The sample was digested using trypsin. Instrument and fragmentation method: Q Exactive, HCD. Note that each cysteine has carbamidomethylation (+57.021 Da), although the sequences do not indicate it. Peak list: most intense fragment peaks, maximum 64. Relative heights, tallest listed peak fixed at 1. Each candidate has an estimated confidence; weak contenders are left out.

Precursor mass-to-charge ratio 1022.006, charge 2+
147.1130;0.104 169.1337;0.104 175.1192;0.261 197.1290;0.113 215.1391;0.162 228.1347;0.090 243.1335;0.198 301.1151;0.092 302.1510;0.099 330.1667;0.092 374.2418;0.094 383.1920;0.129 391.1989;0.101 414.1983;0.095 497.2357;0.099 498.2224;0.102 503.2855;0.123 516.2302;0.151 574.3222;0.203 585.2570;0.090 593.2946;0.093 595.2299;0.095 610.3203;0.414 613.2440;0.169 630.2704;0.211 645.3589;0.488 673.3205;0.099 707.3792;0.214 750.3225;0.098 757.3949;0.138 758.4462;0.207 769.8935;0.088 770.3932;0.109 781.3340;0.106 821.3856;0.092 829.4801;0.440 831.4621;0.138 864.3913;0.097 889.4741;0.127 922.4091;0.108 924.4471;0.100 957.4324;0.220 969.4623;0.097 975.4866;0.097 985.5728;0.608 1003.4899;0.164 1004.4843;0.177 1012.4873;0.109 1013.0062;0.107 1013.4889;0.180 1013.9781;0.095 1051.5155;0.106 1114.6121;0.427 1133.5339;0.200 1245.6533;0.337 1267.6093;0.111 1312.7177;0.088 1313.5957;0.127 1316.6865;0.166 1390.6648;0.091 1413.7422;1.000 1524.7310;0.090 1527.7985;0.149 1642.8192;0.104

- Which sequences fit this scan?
  LESADNPAMEGVAIAAEQVK
Match confidence: 99%

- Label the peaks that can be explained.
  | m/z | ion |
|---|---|
| 147.1130 | y(1) |
| 215.1391 | a(2) |
| 228.1347 | internal QV |
| 243.1335 | b(2) |
| 301.1151 | internal ADN |
| 330.1667 | b(3) |
| 374.2418 | y(3) |
| 383.1920 | b(4)-H2O |
| 498.2224 | b(5)-H2O |
| 503.2855 | y(4) |
| 516.2302 | b(5) |
| 574.3222 | y(5) |
| 613.2440 | b(6)-NH3 |
| 630.2704 | b(6) |
| 645.3589 | y(6) |
| 707.3792 | y(14)^2 |
| 758.4462 | y(7) |
| 781.3340 | b(8)-NH3 |
| 829.4801 | y(8) |
| 985.5728 | y(10) |
| 1013.0062 | precursor-H2O^2 |
| 1013.4889 | precursor-NH3^2 |
| 1114.6121 | y(11) |
| 1245.6533 | y(12) |
| 1316.6865 | y(13) |
| 1413.7422 | y(14) |
| 1527.7985 | y(15) |
| 1642.8192 | y(16) |

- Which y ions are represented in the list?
  y1, y3, y4, y5, y6, y7, y8, y10, y11, y12, y13, y14, y15 and y16.